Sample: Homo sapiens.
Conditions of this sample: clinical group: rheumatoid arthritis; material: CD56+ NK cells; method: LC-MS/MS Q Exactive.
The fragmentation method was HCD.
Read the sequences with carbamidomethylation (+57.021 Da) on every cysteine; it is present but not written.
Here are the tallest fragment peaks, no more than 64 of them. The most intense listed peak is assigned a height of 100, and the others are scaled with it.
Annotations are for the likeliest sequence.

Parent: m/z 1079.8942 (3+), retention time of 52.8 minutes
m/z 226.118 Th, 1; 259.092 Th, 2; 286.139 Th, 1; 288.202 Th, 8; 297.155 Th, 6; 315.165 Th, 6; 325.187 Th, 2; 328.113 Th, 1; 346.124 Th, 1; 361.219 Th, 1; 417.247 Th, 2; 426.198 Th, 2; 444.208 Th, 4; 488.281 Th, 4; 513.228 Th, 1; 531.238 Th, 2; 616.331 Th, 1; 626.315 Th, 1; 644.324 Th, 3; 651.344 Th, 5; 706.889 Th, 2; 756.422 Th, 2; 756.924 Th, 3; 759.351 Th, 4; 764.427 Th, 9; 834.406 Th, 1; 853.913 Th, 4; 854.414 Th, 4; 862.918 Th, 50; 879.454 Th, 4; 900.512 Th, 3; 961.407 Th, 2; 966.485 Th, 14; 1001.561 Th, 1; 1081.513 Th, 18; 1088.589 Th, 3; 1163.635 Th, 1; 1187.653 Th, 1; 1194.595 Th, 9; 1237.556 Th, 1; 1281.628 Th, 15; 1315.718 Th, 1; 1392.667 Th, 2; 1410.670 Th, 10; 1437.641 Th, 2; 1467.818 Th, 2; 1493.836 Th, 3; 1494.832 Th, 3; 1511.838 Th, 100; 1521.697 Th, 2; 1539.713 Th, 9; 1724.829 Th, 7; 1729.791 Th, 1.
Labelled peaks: 288.202 [y2 +LR] | 417.247 [y3 +E] | 488.281 [y4 +A] | 651.344 [y5 +Y] | 764.427 [y6 +L] | 879.454 [y7 +D] | 966.485 [y8 +S] | 1081.513 [y9 +D] | 1194.595 [y10 +L] | 1281.628 [y11 +S] | 1410.670 [y12 +E] | 1539.713 [y13 +E] | 834.406 [y14++ +K] | 1724.829 [y15 +G] | 862.918 [y15++] | 1392.667 [y12-H2O] | 1521.697 [y13-H2O] | 853.913 [y15-H2O++] | 259.092 [EE internal] | 297.155 [GKE-H2O internal] | 315.165 [GKE internal] | 328.113 [EES-H2O internal] | 346.124 [EES internal] | 444.208 [GKEE internal] | 854.414 [y15-H2O++ isotope]
Suggested sequence: [+42.0106]-ASSTKGQTKRNLAKGKEESLDSDLYAELR
Certainty: 0.99
Elemental formula: C136H229N41O50; Monoisotopic mass: 3236.6637 Da; Precursor error: -0.9 ppm; Bond coverage: 14 of 28; Organism: Homo sapiens; Order not fixed by the main ion series: A1-K14, L28-R29